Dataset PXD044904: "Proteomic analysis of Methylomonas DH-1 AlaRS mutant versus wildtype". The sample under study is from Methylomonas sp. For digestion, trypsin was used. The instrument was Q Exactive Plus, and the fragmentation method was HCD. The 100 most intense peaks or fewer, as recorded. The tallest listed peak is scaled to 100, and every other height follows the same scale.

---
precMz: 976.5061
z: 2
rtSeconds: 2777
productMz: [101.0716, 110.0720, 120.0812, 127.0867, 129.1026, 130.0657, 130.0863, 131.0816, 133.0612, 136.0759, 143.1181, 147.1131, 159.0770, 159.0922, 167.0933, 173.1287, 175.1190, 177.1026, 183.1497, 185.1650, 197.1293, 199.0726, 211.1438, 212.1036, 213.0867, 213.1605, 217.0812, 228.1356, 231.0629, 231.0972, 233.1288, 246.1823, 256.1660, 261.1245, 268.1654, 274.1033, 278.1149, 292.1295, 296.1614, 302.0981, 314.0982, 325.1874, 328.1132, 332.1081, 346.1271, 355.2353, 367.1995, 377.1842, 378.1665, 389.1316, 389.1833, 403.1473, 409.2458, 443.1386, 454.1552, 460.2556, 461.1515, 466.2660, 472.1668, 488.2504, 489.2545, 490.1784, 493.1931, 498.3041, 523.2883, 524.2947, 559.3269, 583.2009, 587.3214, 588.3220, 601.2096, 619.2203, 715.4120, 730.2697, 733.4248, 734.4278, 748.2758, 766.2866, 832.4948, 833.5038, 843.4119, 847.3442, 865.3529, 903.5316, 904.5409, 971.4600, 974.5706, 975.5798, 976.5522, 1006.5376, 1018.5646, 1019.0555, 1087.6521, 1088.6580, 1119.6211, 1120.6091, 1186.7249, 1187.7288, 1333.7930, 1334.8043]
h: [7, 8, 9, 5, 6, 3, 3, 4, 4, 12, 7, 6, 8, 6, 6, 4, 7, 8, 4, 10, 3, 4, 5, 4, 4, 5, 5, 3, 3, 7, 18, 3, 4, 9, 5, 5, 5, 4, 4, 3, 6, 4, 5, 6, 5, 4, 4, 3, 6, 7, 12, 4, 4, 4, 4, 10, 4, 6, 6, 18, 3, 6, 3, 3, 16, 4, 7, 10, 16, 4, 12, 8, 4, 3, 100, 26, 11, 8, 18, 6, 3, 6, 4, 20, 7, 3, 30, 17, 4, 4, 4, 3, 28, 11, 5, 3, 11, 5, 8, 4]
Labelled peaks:
147.1131,y1 +K
246.1823,y2 +V
409.2458,y3 +Y
466.2660,y4 +G
523.2883,y5 +G
733.4248,y7 +PL
832.4948,y8 +V
903.5316,y9 +A
974.5706,y10 +A
1087.6521,y11 +I
1186.7249,y12 +V
1333.7930,y13 +F
159.0770,b2 +SA
274.1033,b3 +D
389.1316,b4 +D
490.1784,b5 +T
619.2203,b6 +E
766.2866,b7 +F
865.3529,b8 +V
129.1026,y1-H2O
130.0863,y1-NH3
472.1668,b5-H2O
601.2096,b6-H2O
748.2758,b7-H2O
847.3442,b8-H2O
131.0816,a2
183.1497,internal-PL-CO
185.1650,internal-VI-CO
197.1293,internal-VP
199.0726,internal-DT-H2O
211.1438,internal-PL
213.0867,internal-TE-H2O
213.1605,internal-VI
217.0812,internal-DT
228.1356,internal-LGG
231.0629,internal-DD
231.0972,internal-TE
256.1660,internal-IAA
268.1654,internal-AVP
278.1149,internal-GGY
302.0981,internal-ADD
314.0982,internal-DDT-H2O
325.1874,internal-PLGG
328.1132,internal-DTE-H2O
332.1081,internal-DDT
346.1271,internal-DTE
355.2353,internal-VIAA
377.1842,internal-GGYV
378.1665,internal-TEF
403.1473,internal-ADDT
461.1515,internal-DDTE
488.2504,internal-PLGGY
493.1931,internal-DTEF
587.3214,internal-PLGGYV
120.0812,immonium F
136.0759,immonium Y
489.2545,internal-PLGGY+i
524.2947,y5+i
588.3220,internal-PLGGYV+i
734.4278,y7+i
833.5038,y8+i
904.5409,y9+i
975.5798,y10+i
1088.6580,y11+i
1187.7288,y12+i
1334.8043,y13+i
Best hit: SADDTEFVIAAVPLGGYVK (0.99)
Mods: none | Monoisotopic mass: 1950.9939 Da | Share of listed intensity explained: 76% | Cleavages seen: 16 of 18 | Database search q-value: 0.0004